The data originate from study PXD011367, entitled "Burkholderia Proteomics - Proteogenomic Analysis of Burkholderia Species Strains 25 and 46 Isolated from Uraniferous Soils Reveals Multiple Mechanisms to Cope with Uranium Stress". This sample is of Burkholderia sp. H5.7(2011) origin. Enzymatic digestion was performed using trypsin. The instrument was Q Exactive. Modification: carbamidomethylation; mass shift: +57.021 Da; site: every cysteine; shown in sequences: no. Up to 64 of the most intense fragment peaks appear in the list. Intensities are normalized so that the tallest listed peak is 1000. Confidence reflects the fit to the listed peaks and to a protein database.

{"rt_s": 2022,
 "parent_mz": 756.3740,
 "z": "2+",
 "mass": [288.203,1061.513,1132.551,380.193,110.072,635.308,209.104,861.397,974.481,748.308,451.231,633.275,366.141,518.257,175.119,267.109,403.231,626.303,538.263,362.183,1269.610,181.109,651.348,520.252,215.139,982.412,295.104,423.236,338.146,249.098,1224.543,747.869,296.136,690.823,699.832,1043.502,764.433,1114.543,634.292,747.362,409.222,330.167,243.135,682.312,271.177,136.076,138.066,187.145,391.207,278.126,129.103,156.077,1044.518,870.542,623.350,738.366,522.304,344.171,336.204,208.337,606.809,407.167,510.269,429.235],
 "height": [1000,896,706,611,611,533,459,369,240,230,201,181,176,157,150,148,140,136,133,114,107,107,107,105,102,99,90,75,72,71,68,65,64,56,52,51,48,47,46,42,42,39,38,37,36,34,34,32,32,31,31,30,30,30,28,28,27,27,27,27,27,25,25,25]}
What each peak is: 175.119 -> y1 | 288.203 -> y2 | 403.231 -> y3 | 518.257 -> y4 | 748.308 -> y6 | 861.397 -> y7 | 974.481 -> y8 | 1061.513 -> y9 | 1132.551 -> y10 | 1269.610 -> y11 | 635.308 -> y11++ | 699.832 -> y12++ | 243.135 -> b2 | 380.193 -> b3 | 451.231 -> b4 | 538.263 -> b5 | 651.348 -> b6 | 764.433 -> b7 | 1224.543 -> b11 | 271.177 -> y2-NH3 | 1043.502 -> y9-H2O | 1114.543 -> y10-H2O | 626.303 -> y11-H2O++ | 690.823 -> y12-H2O++ | 362.183 -> b3-H2O | 520.252 -> b5-H2O | 215.139 -> a2 | 423.236 -> a4 | 510.269 -> a5 | 623.350 -> a6 | 747.362 -> parent-H2O++ | 181.109 -> internal-HA-CO | 209.104 -> internal-HA | 249.098 -> internal-EH-H2O | 267.109 -> internal-EH | 278.126 -> internal-HAS-H2O | 296.136 -> internal-HAS | 338.146 -> internal-EHA | 409.222 -> internal-HASL | 429.235 -> internal-SLLD | 110.072 -> Imm-H | 747.869 -> parent-H2O++ iso1
Call: LEHASLLDDDDLR
Assignment confidence: secure
Mods: none
Elemental formula: C63H102N18O25
Monoisotopic mass: 1510.7264 Da
Mass error: +4.7 ppm
Share of listed intensity explained: 88%
Cleavages seen: 11 of 12
Measured neutral mass: 1510.733 Da
Order not fixed by the main ion series: none